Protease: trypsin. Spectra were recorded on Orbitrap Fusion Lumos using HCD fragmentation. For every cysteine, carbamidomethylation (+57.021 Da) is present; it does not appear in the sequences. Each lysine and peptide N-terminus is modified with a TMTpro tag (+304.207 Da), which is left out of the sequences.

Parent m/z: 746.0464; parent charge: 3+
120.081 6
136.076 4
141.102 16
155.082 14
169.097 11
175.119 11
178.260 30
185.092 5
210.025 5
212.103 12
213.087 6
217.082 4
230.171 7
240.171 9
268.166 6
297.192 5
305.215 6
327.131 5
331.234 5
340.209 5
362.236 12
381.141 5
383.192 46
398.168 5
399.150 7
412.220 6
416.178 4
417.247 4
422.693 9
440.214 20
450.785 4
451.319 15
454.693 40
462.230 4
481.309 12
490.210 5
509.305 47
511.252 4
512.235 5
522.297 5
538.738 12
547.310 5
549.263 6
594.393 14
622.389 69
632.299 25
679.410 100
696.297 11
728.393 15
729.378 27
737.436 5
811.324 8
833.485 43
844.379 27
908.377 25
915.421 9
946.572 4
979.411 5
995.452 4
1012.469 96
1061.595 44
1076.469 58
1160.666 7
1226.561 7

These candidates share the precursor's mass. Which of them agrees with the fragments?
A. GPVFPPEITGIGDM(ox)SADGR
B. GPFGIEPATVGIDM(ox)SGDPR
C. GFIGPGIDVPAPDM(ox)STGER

(C)
How many b and y ions does each candidate match? 2 for A, 2 for B and 19 for C.

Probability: 99%
Annotation: 175.12 [y1], 462.23 [y4], 549.26 [y5], 696.30 [y6], 811.32 [y7], 908.38 [y8], 454.69 [y8++], 979.41 [y9], 490.21 [y9++], 1076.47 [y10], 538.74 [y10++], 362.24 [b1], 509.31 [b2], 622.39 [b3], 679.41 [b4], 833.49 [b6], 946.57 [b7], 1061.60 [b8], 1160.67 [b9], 632.30 [y6-CH4SO], 844.38 [y8-CH4SO], 422.69 [y8-CH4SO++], 915.42 [y9-CH4SO], 1012.47 [y10-CH4SO], 1226.56 [y12-CH4SO], 481.31 [a2], 594.39 [a3], 141.10 [internal PA-CO], 155.08 [internal GP], 169.10 [internal PA], 185.09 [internal PD-CO], 212.10 [internal GPG], 213.09 [internal PD], 268.17 [internal IGP], 383.19 [internal PGID], 120.08 [immonium F], 305.22 [intact tag]